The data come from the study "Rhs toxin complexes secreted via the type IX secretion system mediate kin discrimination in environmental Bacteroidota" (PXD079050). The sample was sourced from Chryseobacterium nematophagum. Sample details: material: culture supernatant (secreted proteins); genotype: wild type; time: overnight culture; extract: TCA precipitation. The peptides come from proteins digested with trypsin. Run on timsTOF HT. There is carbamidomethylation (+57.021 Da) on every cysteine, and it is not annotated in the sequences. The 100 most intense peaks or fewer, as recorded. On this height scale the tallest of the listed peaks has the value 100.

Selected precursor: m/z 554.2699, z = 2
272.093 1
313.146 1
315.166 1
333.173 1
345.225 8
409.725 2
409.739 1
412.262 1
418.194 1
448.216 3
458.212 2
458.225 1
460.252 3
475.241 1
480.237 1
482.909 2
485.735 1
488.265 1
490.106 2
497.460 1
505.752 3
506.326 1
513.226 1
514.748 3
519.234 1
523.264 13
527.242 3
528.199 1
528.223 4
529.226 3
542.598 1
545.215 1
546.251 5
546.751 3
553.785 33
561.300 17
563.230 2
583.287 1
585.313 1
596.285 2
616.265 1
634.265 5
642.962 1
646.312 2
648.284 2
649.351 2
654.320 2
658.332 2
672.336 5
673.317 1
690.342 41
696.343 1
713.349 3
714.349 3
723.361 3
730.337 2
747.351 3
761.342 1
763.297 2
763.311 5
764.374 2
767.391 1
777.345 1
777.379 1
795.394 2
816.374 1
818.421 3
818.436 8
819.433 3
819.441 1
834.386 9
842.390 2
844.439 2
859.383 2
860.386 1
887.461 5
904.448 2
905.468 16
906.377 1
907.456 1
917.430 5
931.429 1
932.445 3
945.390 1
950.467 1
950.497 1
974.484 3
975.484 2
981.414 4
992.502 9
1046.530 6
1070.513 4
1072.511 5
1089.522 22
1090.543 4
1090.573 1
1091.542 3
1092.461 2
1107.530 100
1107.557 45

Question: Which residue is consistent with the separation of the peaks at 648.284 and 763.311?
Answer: The spacing comes out at 115.027. That corresponds to aspartate (D), residue mass 115.027.

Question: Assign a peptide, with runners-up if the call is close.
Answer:
1) DSSKETDGLR, 99%

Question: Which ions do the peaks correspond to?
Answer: 345.23 -> y(3); 409.73 -> y(7)^2+; 418.19 -> b(4); 460.25 -> y(4); 561.30 -> y(5); 648.28 -> b(6); 672.34 -> y(6)-H2O; 673.32 -> y(6)-NH3; 690.34 -> y(6); 763.31 -> b(7); 818.44 -> y(7); 819.43 -> y(7) iso1; 819.44 -> y(7) iso1; 887.46 -> y(8)-H2O; 905.47 -> y(8); 974.48 -> y(9)-H2O; 975.48 -> y(9)-H2O iso1; 992.50 -> y(9); 1107.53 -> precursor

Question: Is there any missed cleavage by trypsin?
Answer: Cleavage was missed after K4, for a total of 1.

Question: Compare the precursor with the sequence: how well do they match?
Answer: Expected m/z 554.2675; deviation +4.4 ppm.